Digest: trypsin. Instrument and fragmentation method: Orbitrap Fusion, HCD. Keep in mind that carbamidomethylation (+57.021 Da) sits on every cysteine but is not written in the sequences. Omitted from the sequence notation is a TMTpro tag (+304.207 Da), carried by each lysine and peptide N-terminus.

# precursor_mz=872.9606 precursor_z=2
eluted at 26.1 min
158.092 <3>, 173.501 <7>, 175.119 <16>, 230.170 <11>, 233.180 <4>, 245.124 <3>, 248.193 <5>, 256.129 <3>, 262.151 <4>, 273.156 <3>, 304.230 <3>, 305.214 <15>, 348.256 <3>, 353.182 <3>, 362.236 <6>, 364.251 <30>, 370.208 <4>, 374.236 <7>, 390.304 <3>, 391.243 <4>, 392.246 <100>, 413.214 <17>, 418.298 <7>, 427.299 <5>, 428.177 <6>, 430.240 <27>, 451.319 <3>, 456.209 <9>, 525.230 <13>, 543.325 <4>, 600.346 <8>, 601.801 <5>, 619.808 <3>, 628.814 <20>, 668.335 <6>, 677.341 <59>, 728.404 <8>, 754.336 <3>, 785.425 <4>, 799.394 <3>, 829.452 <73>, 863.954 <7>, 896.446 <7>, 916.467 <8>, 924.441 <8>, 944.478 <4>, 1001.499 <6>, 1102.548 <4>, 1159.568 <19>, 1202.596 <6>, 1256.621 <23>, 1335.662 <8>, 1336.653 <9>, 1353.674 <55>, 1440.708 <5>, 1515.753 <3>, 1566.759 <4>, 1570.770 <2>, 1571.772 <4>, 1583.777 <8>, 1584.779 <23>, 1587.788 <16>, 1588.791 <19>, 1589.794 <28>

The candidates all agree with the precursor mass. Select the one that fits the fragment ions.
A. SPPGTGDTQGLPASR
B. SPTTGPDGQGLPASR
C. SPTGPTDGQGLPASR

Result: A, SPPGTGDTQGLPASR.

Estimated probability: 99%
Assignments:
* 158.092 = y1-17
* 175.119 = y1
* 245.124 = y2-17
* 256.129 = int. PGT
* 262.151 = y2
* 305.214 = intact tag
* 353.182 = int. PPGT
* 364.251 = a1
* 392.246 = b1
* 413.214 = y4-17
* 428.177 = int. PGTGD
* 430.240 = y4
* 525.230 = int. PPGTGD
* 543.325 = y5
* 600.346 = y6
* 619.808 = y13-18^2
* 628.814 = y13^2
* 668.335 = y14-18^2
* 677.341 = y14^2
* 728.404 = y7
* 829.452 = y8
* 863.954 = precursor-18^2
* 916.467 = b7
* 944.478 = y9
* 1001.499 = y10
* 1102.548 = y11
* 1159.568 = y12
* 1202.596 = b10
* 1256.621 = y13
* 1335.662 = y14-18
* 1336.653 = y14-17
* 1353.674 = y14